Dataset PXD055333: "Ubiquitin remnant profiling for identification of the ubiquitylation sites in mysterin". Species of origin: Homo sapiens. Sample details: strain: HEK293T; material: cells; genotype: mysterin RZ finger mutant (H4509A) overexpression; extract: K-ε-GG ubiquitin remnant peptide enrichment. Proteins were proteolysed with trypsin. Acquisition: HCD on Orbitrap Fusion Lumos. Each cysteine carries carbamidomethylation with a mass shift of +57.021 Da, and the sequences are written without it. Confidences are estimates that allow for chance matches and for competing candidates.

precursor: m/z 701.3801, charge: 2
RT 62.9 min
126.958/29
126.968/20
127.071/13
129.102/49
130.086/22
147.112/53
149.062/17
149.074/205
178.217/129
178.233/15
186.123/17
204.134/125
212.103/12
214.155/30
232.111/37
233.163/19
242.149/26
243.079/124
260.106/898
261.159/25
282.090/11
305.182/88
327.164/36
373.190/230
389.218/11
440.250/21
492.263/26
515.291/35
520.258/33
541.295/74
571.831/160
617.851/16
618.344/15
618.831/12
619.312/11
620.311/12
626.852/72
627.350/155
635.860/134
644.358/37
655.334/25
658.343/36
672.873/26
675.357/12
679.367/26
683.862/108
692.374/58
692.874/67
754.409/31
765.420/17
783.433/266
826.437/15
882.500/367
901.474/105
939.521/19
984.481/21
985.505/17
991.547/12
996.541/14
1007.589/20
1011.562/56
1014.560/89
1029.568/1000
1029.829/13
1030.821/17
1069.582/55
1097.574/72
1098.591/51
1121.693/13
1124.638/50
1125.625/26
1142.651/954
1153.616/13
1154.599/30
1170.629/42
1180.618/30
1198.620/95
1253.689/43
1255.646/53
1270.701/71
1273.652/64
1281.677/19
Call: VCLGQK(gg)IDINK (confidence 0.40)
Assigned peaks:
147.112,y1
261.159,y2
1029.568,y8
515.291,y8²⁺
1142.651,y9
571.831,y9²⁺
260.106,b2
373.190,b3
1255.646,b10
129.102,y1-H2O
130.086,y1-NH3
1011.562,y8-H2O
1124.638,y9-H2O
1125.625,y9-NH3
232.111,a2
692.374,precursor-H2O²⁺
692.874,precursor-H2O²⁺ M+1